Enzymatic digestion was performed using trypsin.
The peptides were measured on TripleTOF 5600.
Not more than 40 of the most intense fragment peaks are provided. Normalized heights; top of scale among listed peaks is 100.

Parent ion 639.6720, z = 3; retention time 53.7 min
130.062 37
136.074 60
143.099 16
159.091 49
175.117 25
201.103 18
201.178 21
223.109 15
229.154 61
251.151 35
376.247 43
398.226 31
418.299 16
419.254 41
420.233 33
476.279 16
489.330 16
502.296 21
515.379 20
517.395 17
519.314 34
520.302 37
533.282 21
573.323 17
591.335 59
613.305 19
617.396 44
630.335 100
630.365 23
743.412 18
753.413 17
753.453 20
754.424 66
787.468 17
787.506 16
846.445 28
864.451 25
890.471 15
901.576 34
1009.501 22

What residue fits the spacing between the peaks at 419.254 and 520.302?
Measured gap 101.048 versus residue mass 101.048: a match to threonine (T).

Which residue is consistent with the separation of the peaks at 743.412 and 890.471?
A residue mass of 147.068, that of phenylalanine (F), matches the observed gap of 147.059.

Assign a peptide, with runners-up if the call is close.
[iTRAQ8plex]-NTAWSYFLPMLNR 99%

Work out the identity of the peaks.
136.074 imm(Y) | 159.091 imm(W) | 175.117 y(1) | 419.254 b(1) | 502.296 b(2)-H2O | 520.302 b(2) | 533.282 y(4) | 573.323 b(3)-H2O | 591.335 b(3) | 613.305 y(5)-NH3 | 630.335 y(5) | 743.412 y(6) | 846.445 b(5)-H2O | 864.451 b(5) | 890.471 y(7) | 1009.501 b(6)-H2O

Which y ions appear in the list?
y1, y4, y5, y6 and y7.

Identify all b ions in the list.
b1, b2, b3 and b5.